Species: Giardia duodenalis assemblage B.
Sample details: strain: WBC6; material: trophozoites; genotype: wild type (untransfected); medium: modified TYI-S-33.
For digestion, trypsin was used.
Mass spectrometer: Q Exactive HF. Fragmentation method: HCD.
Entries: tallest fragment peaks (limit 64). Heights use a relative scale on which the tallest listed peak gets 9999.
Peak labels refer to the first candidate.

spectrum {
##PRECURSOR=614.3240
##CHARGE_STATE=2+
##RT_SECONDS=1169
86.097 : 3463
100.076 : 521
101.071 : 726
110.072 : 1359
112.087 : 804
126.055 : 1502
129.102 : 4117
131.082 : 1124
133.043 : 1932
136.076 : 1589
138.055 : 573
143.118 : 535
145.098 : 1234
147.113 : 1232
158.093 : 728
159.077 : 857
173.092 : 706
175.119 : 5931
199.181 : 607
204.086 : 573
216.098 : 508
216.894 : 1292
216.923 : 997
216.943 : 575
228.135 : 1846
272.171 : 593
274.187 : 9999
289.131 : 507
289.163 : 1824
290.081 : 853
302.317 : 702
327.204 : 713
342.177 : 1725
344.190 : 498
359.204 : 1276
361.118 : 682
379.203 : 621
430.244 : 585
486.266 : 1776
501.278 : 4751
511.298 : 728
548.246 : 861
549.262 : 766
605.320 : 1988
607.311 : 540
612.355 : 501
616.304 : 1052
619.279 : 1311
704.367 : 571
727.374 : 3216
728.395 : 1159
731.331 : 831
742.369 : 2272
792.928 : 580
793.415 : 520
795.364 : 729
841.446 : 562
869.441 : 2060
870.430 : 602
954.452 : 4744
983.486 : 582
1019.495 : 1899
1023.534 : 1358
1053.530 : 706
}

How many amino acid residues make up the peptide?
The peptide is 11 residues long.

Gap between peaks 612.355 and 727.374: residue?
Measured gap 115.019 versus residue mass 115.027: a match to aspartate (D).

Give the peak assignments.
86.097 [imm. L/I]; 112.087 [imm. R-NH3]; 158.093 [y1-NH3+]; 175.119 [y1+]; 228.135 [b2+]; 342.177 [y3-NH3+]; 359.204 [y3+]; 430.244 [y4+]; 501.278 [y5+]; 605.320 [prec-H2O++]; 612.355 [b5+]; 616.304 [y6+]; 727.374 [b6+]; 731.331 [y7+]; 869.441 [b8+]; 983.486 [y9-NH3+]; 1053.530 [b10+]

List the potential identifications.
INLRDDAAPSR
Probability: 0.99

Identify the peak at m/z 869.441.
That peak, m/z 869.441, is b8+: the first 8 residues (INLRDDAA), charge 1+.

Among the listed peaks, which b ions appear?
b2, b5, b6, b8 and b10.

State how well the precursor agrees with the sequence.
Theoretical m/z = 614.3257, thus error = -2.7 ppm.